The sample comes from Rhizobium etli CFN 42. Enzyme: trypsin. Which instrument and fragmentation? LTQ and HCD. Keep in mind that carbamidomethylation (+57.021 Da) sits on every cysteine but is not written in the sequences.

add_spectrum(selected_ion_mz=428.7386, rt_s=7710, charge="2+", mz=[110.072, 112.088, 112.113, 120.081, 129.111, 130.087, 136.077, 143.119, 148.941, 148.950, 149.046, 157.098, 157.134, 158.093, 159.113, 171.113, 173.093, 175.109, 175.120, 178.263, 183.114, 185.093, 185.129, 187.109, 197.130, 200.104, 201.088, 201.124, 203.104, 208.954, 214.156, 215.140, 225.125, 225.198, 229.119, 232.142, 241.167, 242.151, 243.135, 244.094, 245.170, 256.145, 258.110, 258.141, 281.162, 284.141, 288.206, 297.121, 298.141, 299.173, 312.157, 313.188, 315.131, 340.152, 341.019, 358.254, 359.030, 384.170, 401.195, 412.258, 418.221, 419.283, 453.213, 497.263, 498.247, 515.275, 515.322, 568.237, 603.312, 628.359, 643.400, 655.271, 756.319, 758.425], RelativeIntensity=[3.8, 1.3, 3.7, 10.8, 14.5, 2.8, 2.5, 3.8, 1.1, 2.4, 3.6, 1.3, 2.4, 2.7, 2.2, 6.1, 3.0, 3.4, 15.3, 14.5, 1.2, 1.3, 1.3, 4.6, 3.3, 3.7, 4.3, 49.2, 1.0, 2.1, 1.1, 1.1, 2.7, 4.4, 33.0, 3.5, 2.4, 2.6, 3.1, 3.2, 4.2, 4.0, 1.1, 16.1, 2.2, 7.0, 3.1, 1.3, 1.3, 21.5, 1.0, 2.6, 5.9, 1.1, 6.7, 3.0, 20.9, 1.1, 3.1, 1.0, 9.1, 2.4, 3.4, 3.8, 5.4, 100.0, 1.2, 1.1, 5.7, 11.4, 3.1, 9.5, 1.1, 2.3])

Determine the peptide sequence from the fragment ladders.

The precursor m/z of 428.7386 at charge 2+ translates to a neutral mass of 855.463 Da.

The y series is read from the C-terminus and starts from water plus a proton (19.018):
y1 175.120: +156.102 = R
y2 232.142: +57.022 = G
y3 418.221: +186.079 = W
y4 515.275: +97.054 = P
y5 628.359: +113.084 = L/I
Mass difference, last y ion to MH+: 228.11 = a gap that fits D + L/I, or E + V, or M + P (order open)

Putting the steps together: [gap 228.11]LPWGR. This is not a full sequence. L = Leu or Ile.

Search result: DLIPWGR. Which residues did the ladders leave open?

The gap of 228.11 is DL, calculated 228.111.
Total: 855.460 Da calculated, 855.463 Da from the precursor.

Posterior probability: 98%
Assignments: 112.088 immonium R-17, 158.093 y1-17, 175.120 y1, 201.124 a2, 229.119 b2, 232.142 y2, 256.145 internal PW-28, 258.141 y4^2, 284.141 internal PW, 401.195 y3-17, 418.221 y3, 497.263 y4-18, 498.247 y4-17, 515.275 y4, 628.359 y5